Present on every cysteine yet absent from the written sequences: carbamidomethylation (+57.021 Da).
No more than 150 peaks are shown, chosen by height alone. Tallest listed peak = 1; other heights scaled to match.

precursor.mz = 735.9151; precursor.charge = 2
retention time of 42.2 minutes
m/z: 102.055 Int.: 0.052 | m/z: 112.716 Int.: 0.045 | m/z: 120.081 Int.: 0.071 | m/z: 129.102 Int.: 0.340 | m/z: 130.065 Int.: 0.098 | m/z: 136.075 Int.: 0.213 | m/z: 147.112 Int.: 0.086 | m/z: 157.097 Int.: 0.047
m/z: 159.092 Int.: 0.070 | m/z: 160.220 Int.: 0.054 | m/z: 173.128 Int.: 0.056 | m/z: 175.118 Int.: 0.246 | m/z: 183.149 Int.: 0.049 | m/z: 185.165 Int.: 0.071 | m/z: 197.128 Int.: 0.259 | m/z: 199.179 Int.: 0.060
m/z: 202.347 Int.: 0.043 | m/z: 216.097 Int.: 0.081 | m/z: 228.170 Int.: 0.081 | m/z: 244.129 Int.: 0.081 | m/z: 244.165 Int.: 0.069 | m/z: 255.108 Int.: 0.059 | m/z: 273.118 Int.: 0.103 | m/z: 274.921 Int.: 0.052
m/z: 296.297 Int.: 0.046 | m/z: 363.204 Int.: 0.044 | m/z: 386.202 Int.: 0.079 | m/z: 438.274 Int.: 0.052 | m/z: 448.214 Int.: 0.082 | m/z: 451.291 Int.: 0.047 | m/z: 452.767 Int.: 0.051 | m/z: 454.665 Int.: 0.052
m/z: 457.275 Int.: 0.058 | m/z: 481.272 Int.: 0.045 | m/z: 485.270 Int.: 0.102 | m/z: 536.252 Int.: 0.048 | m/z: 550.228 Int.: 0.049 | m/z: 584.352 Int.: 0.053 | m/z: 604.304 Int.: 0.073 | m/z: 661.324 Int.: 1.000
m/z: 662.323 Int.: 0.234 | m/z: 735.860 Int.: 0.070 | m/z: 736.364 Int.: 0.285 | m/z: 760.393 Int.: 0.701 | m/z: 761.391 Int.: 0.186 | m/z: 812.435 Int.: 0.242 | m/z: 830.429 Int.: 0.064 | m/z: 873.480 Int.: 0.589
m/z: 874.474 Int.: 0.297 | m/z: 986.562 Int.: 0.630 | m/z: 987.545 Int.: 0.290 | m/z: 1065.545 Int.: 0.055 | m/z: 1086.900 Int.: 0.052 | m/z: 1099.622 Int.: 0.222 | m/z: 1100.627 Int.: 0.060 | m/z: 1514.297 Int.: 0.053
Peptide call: VGSQLLLVGGVGSER
Reliability: near certain, 99%
Other possibilities: nothing close
Modifications: none
Formula: C63H111N19O21
Calculated monoisotopic mass: 1469.8202 Da
Share of listed intensity explained: 57%
From protein: Ras family protein (TGGT1_249170, S7V0C3)
Position in protein: 41-55
Precursor neutral mass: 1469.816 Da
Order not shown by the fragments: V1-G2, Q4-L5, G10-V11, G12-E14
Fragment assignments:
ion	m/z
immonium E	102.055
a2	129.102
b2	157.097
y1	175.118
internal SQ	216.097
b3	244.129
internal GSQ-H2O	255.108
internal GSQ	273.118
internal GSQL	386.202
y4	448.214
a5	457.275
b5	485.270
y6	604.304
y7	661.324
y7+i	662.323
y8	760.393
y8+i	761.391
y9	873.480
y10	986.562

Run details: Source organism: Toxoplasma gondii GT1. Proteins were cut into peptides with trypsin. Measurements were performed with Q Exactive Plus as the instrument.